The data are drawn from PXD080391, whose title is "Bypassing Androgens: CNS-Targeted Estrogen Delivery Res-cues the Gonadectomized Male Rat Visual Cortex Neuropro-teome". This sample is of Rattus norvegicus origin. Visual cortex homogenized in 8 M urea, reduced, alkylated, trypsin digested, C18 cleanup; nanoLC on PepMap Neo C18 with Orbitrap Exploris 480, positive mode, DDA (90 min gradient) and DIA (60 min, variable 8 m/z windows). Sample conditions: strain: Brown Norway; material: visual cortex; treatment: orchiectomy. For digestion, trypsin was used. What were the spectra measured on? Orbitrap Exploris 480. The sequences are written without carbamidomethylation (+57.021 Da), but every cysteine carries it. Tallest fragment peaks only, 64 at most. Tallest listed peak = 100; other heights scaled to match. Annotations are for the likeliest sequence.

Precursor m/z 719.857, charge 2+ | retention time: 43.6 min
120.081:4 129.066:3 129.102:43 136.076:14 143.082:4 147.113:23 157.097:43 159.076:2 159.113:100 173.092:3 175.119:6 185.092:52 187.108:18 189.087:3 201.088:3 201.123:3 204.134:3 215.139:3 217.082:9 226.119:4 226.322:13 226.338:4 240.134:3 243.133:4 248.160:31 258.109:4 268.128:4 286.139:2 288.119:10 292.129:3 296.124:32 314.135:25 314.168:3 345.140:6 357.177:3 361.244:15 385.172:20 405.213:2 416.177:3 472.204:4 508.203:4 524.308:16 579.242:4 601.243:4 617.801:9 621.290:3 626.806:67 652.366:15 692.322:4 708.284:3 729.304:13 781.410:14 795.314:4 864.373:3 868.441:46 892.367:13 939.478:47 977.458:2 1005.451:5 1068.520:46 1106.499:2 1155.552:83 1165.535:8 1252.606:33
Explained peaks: 147.113 y1; 248.160 y2; 361.244 y3; 524.308 y4; 652.366 y5; 781.410 y6; 868.441 y7; 939.478 y8; 1068.520 y9; 1155.552 y10; 1252.606 y11; 626.806 y11(2+); 187.108 b2; 129.102 y1-18; 617.801 y11-18(2+); 159.113 a2; 157.097 int PS-28; 159.076 int AS; 173.092 int EA-28; 185.092 int PS; 189.087 int SE-28; 201.088 int EA; 215.139 int LT; 217.082 int SE; 258.109 int EQ; 288.119 int SEA; 292.129 int QY; 296.124 int PSE-18; 314.135 int PSE; 345.140 int SEQ; 385.172 int PSEA; 405.213 int QYL; 416.177 int ASEQ; 472.204 int PSEAS; 508.203 int SEQY; 601.243 int PSEASE; 136.076 immonium Y
Peptide matches:
1. SVPSEASEQYLTK, probability 0.99
Modified residues: none
Share of listed intensity explained: 87%
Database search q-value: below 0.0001
Observed mass: 1437.699 Da